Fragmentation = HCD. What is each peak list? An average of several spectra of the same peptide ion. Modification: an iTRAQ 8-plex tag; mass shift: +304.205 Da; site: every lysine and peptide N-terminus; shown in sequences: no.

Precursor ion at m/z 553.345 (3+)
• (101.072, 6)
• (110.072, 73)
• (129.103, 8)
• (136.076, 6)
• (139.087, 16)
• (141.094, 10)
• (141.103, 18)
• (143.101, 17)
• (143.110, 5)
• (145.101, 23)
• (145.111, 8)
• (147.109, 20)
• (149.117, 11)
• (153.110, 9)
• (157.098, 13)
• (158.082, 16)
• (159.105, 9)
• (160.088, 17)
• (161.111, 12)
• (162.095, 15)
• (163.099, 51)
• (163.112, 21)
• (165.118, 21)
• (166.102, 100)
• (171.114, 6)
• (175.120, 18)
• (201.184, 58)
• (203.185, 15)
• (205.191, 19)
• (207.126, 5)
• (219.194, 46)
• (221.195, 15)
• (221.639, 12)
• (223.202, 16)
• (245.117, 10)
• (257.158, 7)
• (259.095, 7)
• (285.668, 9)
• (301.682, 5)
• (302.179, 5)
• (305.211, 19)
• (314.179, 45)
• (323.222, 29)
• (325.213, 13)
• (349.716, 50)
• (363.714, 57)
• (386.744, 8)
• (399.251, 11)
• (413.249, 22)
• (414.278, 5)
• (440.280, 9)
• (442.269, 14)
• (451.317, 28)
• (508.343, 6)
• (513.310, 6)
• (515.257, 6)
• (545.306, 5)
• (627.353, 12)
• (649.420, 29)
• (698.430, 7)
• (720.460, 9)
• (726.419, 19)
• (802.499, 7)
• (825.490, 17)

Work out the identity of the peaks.
451.317 [y1] | 649.420 [y3] | 325.213 [y3++] | 720.460 [y4] | 442.269 [b1] | 221.639 [b1++] | 513.310 [b2] | 257.158 [b2++] | 285.668 [b3++] | 627.353 [b4] | 314.179 [b4++] | 726.419 [b5] | 363.714 [b5++] | 825.490 [b6] | 413.249 [b6++] | 414.278 [a1] | 698.430 [a5] | 110.072 [immonium H] | 305.211 [intact tag]

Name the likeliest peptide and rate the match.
{"HAGGVVIAPTK": "99%"}

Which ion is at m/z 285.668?
mz=285.668; ion=b3++; description=the first 3 residues (HAG), charge 2+

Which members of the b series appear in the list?
b1, b2, b3, b4, b5 and b6.